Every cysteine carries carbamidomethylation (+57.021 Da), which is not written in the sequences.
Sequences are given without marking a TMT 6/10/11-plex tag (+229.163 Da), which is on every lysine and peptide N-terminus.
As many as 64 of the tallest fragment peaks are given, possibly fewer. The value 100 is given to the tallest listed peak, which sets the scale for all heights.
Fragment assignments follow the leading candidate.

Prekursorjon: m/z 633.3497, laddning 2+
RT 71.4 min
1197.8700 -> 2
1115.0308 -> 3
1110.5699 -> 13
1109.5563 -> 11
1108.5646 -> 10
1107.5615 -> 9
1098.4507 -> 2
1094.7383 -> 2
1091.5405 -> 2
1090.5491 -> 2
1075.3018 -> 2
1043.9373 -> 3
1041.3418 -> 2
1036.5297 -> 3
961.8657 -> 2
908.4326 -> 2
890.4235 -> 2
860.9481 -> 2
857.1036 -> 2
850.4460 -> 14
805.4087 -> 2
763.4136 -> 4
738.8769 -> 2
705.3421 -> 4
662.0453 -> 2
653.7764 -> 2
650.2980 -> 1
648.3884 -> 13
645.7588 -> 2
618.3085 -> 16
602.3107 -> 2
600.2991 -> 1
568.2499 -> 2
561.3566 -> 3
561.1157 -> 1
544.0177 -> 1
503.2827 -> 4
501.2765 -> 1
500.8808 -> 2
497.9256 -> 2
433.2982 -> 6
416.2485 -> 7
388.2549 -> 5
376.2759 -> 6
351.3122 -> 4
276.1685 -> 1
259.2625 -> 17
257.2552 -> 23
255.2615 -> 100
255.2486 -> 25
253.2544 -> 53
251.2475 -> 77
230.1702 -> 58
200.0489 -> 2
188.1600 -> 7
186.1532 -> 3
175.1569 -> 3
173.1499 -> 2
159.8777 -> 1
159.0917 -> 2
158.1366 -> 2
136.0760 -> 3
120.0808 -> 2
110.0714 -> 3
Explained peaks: 159.0917: Imm-W | 230.1702: tag ion | 376.2759: y1 | 388.2549: a1 | 416.2485: b1 | 433.2982: y2 | 503.2827: b2 | 561.3566: y3 | 600.2991: b3-H2O | 618.3085: b3 | 648.3884: y4 | 705.3421: b4 | 763.4136: y5 | 850.4460: y6 | 890.4235: b6
Top hit: WSDSQGK
Certainty: 99%
Mods: only the fixed ones; Chemical formula: C50[13C]8H90N12[15N]2O17; Calculated monoisotopic mass: 1264.6817 Da; Mass error: +2.4 ppm; Explained intensity: 26%; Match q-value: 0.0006; Neutral mass: 1264.685 Da

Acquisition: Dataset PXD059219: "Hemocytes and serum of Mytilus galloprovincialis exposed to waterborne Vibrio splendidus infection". Biological source: Mytilus galloprovincialis. Experimental condition: run type: fraction series; material: hemocytes; tmt mix: 5 control and 5 Vibrio splendidus infected pools; fraction: high pH fraction 5. Enzymatic digestion was performed using trypsin. For these measurements the instrument was LTQ Orbitrap Elite.